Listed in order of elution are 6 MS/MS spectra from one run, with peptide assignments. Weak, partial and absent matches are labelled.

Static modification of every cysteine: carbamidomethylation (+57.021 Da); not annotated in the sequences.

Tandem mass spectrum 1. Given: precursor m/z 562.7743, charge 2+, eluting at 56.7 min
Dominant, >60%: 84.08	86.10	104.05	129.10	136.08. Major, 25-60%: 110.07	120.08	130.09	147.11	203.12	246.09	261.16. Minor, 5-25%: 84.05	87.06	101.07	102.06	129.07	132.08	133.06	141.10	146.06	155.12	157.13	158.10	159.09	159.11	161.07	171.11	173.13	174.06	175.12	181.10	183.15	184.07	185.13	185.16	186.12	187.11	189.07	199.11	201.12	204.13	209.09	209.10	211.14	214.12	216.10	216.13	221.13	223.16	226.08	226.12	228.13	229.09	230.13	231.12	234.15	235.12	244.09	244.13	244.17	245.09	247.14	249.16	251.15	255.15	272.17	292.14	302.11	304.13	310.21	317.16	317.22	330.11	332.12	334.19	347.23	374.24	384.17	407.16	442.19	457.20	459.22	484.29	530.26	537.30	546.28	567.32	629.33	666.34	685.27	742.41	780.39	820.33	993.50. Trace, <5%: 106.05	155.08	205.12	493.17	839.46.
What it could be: {"MGGVNEYLNK": "secure, 99%"}
Precursor mass error: +0.8 ppm
Explained intensity: 45%
Cleavages seen: 9 of 9
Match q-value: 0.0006
Order taken from the database: none
Identified fragments: 147.11 [y(1)] | 261.16 [y(2)] | 374.24 [y(3)] | 537.30 [y(4)] | 666.34 [y(5)] | 780.39 [y(6)] | 993.50 [y(9)] | 189.07 [b(2)] | 246.09 [b(3)] | 129.10 [y(1)-H2O] | 130.09 [y(1)-NH3] | 244.13 [y(2)-NH3] | 161.07 [a(2)] | 214.12 [internal GGV] | 407.16 [internal NEY] | 84.05 [imm E-H2O] | 84.08 [imm K-NH3] | 86.10 [imm L/I] | 87.06 [imm N] | 102.06 [imm E] | 104.05 [imm M] | 136.08 [imm Y]

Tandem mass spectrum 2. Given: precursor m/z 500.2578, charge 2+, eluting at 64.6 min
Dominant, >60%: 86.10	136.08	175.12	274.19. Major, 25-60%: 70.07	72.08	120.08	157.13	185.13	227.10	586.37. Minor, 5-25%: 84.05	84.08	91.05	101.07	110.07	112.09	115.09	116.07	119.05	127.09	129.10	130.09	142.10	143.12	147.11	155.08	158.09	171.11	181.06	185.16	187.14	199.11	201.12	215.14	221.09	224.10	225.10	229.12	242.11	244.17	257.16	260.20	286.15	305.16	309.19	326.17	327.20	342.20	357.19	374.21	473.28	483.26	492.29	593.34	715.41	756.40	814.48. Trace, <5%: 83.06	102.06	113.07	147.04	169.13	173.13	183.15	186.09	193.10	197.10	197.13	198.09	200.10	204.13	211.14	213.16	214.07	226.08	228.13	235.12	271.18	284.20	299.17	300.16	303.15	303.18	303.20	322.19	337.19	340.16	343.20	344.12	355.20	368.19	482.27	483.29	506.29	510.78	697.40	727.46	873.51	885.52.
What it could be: {"QNYTGLFR isolated at M+1": "favoured, 75%"}
Identified fragments: 175.12 [y(1)] | 322.19 [y(2)] | 492.29 [y(4)] | 593.34 [y(5)] | 756.40 [y(6)] | 158.09 [y(1)-NH3] | 305.16 [y(2)-NH3] | 225.10 [b(2)-H2O] | 226.08 [b(2)-NH3] | 101.07 [a(1)] | 84.05 [imm Q-NH3] | 86.10 [imm L/I] | 112.09 [imm R-NH3] | 120.08 [imm F] | 136.08 [imm Y]

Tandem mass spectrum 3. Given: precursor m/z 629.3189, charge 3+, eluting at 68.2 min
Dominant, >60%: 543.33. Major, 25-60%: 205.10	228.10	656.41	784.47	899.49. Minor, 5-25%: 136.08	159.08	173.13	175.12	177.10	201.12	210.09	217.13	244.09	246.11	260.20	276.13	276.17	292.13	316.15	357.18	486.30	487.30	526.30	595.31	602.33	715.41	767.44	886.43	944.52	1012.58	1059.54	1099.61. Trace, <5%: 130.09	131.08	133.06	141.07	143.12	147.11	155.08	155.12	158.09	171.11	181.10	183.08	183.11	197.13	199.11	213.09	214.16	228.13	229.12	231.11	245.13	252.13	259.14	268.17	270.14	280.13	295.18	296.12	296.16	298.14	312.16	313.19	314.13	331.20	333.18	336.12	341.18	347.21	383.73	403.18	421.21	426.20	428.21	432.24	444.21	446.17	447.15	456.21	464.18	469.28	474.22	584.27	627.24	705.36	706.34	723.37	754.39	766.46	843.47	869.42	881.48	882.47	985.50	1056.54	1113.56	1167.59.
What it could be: {"PFVTHHNALDATLYMR": "outside chance, 30%"}
Identified fragments: 175.12 [y(1)] | 754.39 [y(6)] | 869.42 [y(7)] | 1167.59 [y(10)] | 245.13 [b(2)] | 158.09 [y(1)-NH3] | 333.18 [y(5)-H2O++] | 886.43 [b(8)-H2O] | 444.21 [b(8)-NH3++] | 217.13 [a(2)] | 136.08 [imm Y]

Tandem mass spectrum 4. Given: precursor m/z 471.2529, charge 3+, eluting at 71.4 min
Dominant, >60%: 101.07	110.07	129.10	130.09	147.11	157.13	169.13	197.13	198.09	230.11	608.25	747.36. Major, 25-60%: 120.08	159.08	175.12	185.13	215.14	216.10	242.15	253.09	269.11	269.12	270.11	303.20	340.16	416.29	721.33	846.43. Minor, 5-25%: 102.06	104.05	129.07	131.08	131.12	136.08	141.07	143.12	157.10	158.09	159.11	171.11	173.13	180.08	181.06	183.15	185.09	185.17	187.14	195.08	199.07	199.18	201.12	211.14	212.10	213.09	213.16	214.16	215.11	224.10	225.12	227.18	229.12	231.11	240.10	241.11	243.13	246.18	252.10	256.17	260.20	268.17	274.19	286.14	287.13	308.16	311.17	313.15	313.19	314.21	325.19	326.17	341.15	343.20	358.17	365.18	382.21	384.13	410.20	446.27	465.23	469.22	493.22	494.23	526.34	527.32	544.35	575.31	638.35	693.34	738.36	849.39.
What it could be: {"ELMHDLQQIGVK isolated at M+1": "secure, 99%"}
Explained intensity: 34%
Cleavages seen: 6 of 11
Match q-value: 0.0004
Order taken from the database: E1-L2, M3-Q7
Identified fragments: 147.11 [y(1)] | 246.18 [y(2)] | 303.20 [y(3)] | 416.29 [y(4)] | 544.35 [y(5)] | 243.13 [b(2)] | 129.10 [y(1)-H2O] | 130.09 [y(1)-NH3] | 527.32 [y(5)-NH3] | 225.12 [b(2)-H2O] | 493.22 [b(4)-H2O] | 608.25 [b(5)-H2O] | 721.33 [b(6)-H2O] | 849.39 [b(7)-H2O] | 102.06 [a(1)] | 215.14 [a(2)] | 384.13 [internal MHD] | 494.23 [internal HDLQ] | 101.07 [imm Q] | 104.05 [imm M] | 110.07 [imm H]

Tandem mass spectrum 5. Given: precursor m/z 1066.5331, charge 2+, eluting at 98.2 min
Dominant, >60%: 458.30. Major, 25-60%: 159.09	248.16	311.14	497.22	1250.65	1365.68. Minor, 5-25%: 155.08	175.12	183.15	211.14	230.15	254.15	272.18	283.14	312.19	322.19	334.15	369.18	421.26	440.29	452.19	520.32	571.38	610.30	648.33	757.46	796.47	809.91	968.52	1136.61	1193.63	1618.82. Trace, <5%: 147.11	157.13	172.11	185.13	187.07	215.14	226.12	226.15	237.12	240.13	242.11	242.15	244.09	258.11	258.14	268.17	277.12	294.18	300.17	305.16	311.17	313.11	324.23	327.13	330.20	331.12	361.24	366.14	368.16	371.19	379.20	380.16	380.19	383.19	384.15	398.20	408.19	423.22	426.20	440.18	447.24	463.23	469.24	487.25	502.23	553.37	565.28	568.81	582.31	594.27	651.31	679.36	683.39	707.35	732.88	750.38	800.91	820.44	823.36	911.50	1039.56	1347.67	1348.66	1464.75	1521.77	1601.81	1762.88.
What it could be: {"LAGEGSPGVNGGPAGDLYVVFR": "probable, 90%"}
Precursor mass error: -8.5 ppm
Explained intensity: 20%
Cleavages seen: 15 of 21
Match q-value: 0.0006
Protein match: Chaperone protein DnaJ (dnaJ, P45555)
Location: 237-258
Order taken from the database: L1-A2, G5-N10
Identified fragments: 175.12 [y(1)] | 322.19 [y(2)] | 421.26 [y(3)] | 520.32 [y(4)] | 683.39 [y(5)] | 796.47 [y(6)] | 911.50 [y(7)] | 968.52 [y(8)] | 1039.56 [y(9)] | 1136.61 [y(10)] | 1193.63 [y(11)] | 1250.65 [y(12)] | 185.13 [b(2)] | 242.15 [b(3)] | 371.19 [b(4)] | 305.16 [y(2)-NH3] | 1347.67 [y(13)-NH3] | 800.91 [y(16)-NH3++] | 651.31 [b(8)-H2O] | 750.38 [b(9)-H2O] | 157.13 [a(2)]

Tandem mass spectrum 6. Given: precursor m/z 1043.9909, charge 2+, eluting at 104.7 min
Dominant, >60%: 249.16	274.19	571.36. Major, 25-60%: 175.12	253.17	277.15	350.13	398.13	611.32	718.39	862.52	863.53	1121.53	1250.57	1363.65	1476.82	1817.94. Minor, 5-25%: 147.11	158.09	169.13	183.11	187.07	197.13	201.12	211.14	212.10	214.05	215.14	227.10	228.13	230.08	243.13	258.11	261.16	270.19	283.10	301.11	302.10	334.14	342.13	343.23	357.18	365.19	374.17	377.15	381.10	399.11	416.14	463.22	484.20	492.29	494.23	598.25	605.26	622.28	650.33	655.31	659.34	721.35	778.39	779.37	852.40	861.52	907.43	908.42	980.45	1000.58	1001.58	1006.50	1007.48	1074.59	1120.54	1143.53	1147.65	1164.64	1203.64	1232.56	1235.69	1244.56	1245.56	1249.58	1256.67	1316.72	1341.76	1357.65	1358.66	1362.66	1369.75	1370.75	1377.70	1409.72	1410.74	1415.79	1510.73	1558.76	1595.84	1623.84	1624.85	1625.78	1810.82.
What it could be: {"YIADNFLEN(+0.98)VEQFNDVR": "probable, 85%", "YIADNFLENVEQ(+0.98)FNDVR": "outside chance, 10%"}
Precursor mass error: +1.4 ppm
Explained intensity: 27%
Cleavages seen: 12 of 16
Order taken from the database: Y1-I2, A3-D4, F13-D15
Identified fragments, assuming the first: 175.12 [y(1)] | 274.19 [y(2)] | 650.33 [y(5)] | 778.39 [y(6)] | 907.43 [y(7)] | 1006.50 [y(8)] | 1121.53 [y(9)] | 1250.57 [y(10)] | 1363.65 [y(11)] | 1510.73 [y(12)] | 1810.82 [y(15)] | 277.15 [b(2)] | 463.22 [b(4)] | 158.09 [y(1)-NH3] | 1232.56 [y(10)-H2O] | 249.16 [a(2)] | 301.11 [internal ADN] | 357.18 [internal VEQ] | 377.15 [internal DNF]

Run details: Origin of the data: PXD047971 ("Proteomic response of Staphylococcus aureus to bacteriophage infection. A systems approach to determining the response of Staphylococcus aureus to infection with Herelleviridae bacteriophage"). The sample was obtained from Staphylococcus aureus. Cells were lysed with lysostaphin and deoxycholate, reduced with TCEP, alkylated with chloroacetamide, precipitated with chloroform-methanol, digested with trypsin and desalted on C18. Analysis was by nanoLC reversed-phase C18 on a Q Exactive HF-X with nano-ESI. The sample: strain: SA191REV (sequence type 239); material: cells; medium: LB. Digestion protease: trypsin.